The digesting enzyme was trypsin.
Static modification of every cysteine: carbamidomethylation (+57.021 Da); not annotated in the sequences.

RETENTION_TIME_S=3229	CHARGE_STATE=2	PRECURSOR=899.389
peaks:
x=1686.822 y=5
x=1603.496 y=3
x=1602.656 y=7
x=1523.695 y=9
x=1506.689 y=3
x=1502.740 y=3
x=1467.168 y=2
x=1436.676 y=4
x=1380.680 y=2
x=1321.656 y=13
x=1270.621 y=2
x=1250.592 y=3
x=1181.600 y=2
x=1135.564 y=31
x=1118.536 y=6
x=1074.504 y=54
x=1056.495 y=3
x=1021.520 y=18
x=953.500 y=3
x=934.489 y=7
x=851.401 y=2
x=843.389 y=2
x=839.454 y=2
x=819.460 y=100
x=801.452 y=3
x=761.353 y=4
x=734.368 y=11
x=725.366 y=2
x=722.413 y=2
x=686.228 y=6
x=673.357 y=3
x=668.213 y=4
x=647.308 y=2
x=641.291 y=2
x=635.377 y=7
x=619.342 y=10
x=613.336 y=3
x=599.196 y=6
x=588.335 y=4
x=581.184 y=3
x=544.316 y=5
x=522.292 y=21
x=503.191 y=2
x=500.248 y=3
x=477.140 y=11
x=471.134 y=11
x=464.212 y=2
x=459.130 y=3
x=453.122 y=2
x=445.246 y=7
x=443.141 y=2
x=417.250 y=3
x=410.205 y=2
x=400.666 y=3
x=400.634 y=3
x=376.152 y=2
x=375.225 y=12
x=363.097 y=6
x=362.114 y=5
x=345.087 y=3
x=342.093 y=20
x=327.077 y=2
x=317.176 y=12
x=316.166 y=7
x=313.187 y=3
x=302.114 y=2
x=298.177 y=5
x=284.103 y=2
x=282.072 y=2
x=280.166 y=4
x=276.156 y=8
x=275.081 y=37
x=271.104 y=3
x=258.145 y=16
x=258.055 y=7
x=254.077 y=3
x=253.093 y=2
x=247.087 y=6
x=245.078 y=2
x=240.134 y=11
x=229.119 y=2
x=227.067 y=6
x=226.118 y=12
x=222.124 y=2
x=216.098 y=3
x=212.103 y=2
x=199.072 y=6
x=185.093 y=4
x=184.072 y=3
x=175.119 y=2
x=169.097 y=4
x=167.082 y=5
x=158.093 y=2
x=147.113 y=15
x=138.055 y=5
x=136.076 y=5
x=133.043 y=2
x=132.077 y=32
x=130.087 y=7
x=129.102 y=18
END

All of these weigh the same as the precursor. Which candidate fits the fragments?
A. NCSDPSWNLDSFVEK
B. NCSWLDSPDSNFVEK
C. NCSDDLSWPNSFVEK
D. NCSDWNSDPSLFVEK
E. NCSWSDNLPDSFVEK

NCSDWNSDPSLFVEK, listed as D. The counts of b and y ions that match are 10 for A, 9 for B, 10 for C, 16 for D and 10 for E.

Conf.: near certain
Ions assigned: 129.102 (y1-H2O) | 130.087 (y1-NH3) | 133.043 (Imm-C(cam)) | 147.113 (y1) | 167.082 (internal PS-H2O) | 185.093 (internal PS) | 229.119 (internal VE) | 247.087 (a2) | 258.055 (b2-NH3) | 258.145 (y2-H2O) | 275.081 (b2) | 276.156 (y2) | 280.166 (internal PSL-H2O) | 298.177 (internal PSL) | 302.114 (internal DW) | 345.087 (b3-NH3) | 362.114 (b3) | 363.097 (internal CSD) | 375.225 (y3) | 445.246 (internal PSLF) | 459.130 (b4-H2O) | 477.140 (b4) | 503.191 (internal SDWN) | 522.292 (y4) | 544.316 (internal PSLFV) | 635.377 (y5) | 673.357 (internal PSLFVE) | 722.413 (y6) | 801.452 (y7-H2O) | 819.460 (y7) | 934.489 (y8) | 1021.520 (y9) | 1118.536 (y10-NH3) | 1135.564 (y10) | 1321.656 (y11) | 1436.676 (y12) | 1506.689 (y13-NH3) | 1523.695 (y13)